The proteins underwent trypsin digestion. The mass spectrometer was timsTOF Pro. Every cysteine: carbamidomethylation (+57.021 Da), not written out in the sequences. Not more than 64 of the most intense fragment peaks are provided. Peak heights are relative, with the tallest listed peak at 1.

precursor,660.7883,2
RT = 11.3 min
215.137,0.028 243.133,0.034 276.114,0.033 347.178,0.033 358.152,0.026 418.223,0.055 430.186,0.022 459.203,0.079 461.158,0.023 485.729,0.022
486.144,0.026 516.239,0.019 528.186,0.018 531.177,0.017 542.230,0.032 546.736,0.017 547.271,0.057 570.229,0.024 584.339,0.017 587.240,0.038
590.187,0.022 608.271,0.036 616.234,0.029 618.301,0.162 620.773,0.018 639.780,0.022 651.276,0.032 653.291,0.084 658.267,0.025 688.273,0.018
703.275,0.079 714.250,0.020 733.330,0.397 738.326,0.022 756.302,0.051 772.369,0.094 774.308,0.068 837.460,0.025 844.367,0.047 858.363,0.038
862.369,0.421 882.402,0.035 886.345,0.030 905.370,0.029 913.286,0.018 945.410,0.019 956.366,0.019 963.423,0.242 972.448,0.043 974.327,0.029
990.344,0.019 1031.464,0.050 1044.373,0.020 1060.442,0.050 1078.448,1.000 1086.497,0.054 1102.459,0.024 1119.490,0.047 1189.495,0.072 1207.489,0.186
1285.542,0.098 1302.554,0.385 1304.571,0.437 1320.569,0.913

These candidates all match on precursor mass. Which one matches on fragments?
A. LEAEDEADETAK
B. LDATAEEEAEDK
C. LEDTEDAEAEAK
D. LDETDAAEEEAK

LEDTEDAEAEAK, option C. b and y ions matched in the spectrum: 3 for A, 2 for B, 12 for C and 5 for D.

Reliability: secure, 99%
Explained peaks: a2 at 215.137 | b2 at 243.133 | b3 at 358.152 | y4 at 418.223 | b4 at 459.203 | y5 at 547.271 | b5-H2O at 570.229 | y6 at 618.301 | b6 at 703.275 | y7 at 733.330 | b7-H2O at 756.302 | b7 at 774.308 | y8-H2O at 844.367 | y8 at 862.369 | y9-H2O at 945.410 | b9-H2O at 956.366 | y9 at 963.423 | y10-H2O at 1060.442 | y10 at 1078.448 | y11-H2O at 1189.495 | y11 at 1207.489 | prec at 1320.569